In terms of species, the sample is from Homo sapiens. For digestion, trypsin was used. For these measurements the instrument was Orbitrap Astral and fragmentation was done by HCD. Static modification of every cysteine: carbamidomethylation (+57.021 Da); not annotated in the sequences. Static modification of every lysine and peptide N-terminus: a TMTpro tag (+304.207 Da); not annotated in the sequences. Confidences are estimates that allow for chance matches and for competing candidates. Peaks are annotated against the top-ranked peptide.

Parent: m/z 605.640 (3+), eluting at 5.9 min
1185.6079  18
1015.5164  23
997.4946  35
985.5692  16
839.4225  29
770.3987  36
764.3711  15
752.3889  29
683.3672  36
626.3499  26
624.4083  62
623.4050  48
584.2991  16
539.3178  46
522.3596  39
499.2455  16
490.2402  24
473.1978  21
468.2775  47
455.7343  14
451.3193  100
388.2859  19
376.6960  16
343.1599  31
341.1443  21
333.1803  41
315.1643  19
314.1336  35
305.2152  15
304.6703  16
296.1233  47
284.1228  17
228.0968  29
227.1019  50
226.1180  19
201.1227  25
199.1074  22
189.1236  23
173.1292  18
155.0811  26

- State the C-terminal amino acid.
  Alanine, symbol A.

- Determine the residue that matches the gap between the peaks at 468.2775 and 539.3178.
  gap=71.0403; residue=alanine (A); residue mass=71.0371

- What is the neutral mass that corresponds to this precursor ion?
  1813.898 Da; that is (m/z − 1.00728) times 3.

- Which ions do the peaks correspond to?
  296.1233 = internal PES-H2O, 468.2775 = b1, 539.3178 = b2, 770.3987 = b5, 683.3672 = b4, 997.4946 = b8-H2O, 314.1336 = internal PES, 839.4225 = b6-H2O, 752.3889 = b5-H2O, 626.3499 = b3, 1015.5164 = b8, 189.1236 = y2, 341.1443 = internal GGPE, 315.1643 = internal SLGG, 1185.6079 = b10, 284.1228 = internal GPE, 305.2152 = cleaved tag

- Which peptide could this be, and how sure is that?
  1. YASGSSASLGGPESAVA (confidence 99%)